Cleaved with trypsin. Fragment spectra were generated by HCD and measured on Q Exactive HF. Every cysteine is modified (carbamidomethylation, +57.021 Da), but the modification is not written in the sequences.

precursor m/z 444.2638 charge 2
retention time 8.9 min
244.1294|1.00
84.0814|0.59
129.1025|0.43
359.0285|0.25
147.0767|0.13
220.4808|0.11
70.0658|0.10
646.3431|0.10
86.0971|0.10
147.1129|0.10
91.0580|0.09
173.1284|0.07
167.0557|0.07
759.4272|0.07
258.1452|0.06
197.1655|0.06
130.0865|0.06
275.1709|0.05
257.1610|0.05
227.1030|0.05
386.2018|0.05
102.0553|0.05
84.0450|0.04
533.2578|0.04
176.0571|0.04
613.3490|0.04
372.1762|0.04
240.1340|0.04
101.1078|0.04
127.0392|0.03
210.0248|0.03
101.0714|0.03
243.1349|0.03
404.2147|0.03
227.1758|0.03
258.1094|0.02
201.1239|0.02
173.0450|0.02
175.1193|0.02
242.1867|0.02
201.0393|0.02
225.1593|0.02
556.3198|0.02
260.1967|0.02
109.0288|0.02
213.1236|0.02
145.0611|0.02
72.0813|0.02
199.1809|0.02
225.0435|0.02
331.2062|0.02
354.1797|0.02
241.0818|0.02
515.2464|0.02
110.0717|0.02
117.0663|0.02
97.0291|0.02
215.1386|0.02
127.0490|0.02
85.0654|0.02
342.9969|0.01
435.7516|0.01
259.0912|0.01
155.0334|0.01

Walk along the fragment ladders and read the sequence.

For the precursor at m/z 444.2638 in charge state 2+, the neutral mass is 886.513 Da.

y ladder, starting at 19.018 for water plus a proton, read from the C-terminus:
y1 147.1129: +128.0951 = K
y2 275.1709: +128.0580 = Q
y3 404.2147: +129.0438 = E
y4 533.2578: +129.0431 = E
y5 646.3431: +113.0853 = L/I
y6 759.4272: +113.0841 = L/I
Mass difference, last y ion to MH+: 128.09 = K

The peptide matched here is KLLEEQK; its mass is calculated as 886.512 Da. These steps cannot tell L from I.

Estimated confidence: confident
Ion assignments: y1+ 147.1129, y2+ 275.1709, y3+ 404.2147, y4+ 533.2578, y5+ 646.3431, y6+ 759.4272, b2+ 242.1867, y1-H2O+ 129.1025, y1-NH3+ 130.0865, y2-H2O+ 257.1610, y2-NH3+ 258.1452, y3-H2O+ 386.2018, y4-H2O+ 515.2464, b2-NH3+ 225.1593, a1+ 101.1078, precursor-NH3++ 435.7516, Imm-E-H2O 84.0450, Imm-K-NH3 84.0814, Imm-L/I 86.0971, Imm-Q 101.0714, Imm-E 102.0553